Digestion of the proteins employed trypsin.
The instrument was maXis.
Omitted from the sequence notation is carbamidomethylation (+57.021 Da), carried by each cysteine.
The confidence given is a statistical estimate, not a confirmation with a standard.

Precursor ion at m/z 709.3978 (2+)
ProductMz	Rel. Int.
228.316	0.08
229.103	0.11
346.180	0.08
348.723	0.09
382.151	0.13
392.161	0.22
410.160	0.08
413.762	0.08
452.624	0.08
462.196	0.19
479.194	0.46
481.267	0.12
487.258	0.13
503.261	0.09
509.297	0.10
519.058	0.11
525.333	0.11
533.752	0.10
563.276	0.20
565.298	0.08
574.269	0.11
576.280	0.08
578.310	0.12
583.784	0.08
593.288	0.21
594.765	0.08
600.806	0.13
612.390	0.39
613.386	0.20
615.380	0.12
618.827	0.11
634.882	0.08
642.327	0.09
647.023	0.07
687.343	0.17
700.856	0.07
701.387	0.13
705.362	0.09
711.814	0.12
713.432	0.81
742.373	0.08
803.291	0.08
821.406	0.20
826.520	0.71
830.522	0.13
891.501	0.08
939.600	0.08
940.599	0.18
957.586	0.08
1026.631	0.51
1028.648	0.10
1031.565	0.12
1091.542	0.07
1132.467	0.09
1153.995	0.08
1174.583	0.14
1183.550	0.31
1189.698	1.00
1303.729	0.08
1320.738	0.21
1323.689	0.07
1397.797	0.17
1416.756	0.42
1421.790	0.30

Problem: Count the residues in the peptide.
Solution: Number of residues: 12.

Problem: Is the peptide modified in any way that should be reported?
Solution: The answer is no.

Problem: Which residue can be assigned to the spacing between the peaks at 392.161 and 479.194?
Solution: The gap comes to 87.033. The residue that fits is serine (S), residue mass 87.032.

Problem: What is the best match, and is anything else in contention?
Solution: PMYSIITPNILR
How sure: very high, 99%

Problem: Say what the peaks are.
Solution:
y5	612.390
y6	713.432
y7	826.520
y7(2+)	413.762
y8	939.600
y9	1026.631
y10	1189.698
y11	1320.738
b2	229.103
b3	392.161
b4	479.194
b6	705.362
y11-NH3	1303.729
b5-H2O	574.269
b6-H2O	687.343

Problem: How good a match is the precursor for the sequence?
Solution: The error is +0.8 ppm, given a calculated m/z of 709.3972.

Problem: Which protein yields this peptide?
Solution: Complement C3 (C3, P01024), residues 24 to 35.

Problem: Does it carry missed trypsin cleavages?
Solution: None were missed.

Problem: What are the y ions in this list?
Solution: y5, y6, y7, y8, y9, y10 and y11.